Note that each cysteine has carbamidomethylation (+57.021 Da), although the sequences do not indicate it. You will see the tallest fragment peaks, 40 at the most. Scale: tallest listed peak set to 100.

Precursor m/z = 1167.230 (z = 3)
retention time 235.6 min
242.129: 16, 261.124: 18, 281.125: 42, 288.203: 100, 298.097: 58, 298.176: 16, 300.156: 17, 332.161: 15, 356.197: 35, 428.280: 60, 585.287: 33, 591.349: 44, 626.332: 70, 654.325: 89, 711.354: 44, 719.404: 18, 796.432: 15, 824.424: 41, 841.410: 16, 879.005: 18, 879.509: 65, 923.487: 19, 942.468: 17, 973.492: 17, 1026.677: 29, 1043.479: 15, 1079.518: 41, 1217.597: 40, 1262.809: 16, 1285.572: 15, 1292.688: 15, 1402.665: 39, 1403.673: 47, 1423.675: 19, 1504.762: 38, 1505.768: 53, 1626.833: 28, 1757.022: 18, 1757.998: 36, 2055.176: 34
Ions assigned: 288.203 (y2), 841.410 (y6), 942.468 (y7), 1079.518 (y8), 1402.665 (y10), 1403.673 (b22^2+), 1626.833 (y12-NH3)
Assignment: [+42.0106]-YPIEHGIITNWDDMEKIWHHTFYNELR
Match confidence: about even, 50%
Competing matches: YPIEHGIITNWDDMEK[+42.0106]IWHHTFYNELR (less likely, 5%); none of these (about even, 45%)
Localization is not certain.

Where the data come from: Source organism: Homo sapiens. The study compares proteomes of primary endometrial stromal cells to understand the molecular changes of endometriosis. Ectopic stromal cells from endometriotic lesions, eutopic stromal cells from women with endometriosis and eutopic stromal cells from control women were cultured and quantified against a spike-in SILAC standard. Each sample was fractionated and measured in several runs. The sample: material: eutopic endometrial stromal cells; method: SILAC spike-in standard, Q Exactive LC-MS/MS. Cleaved with trypsin. Fragmented using HCD.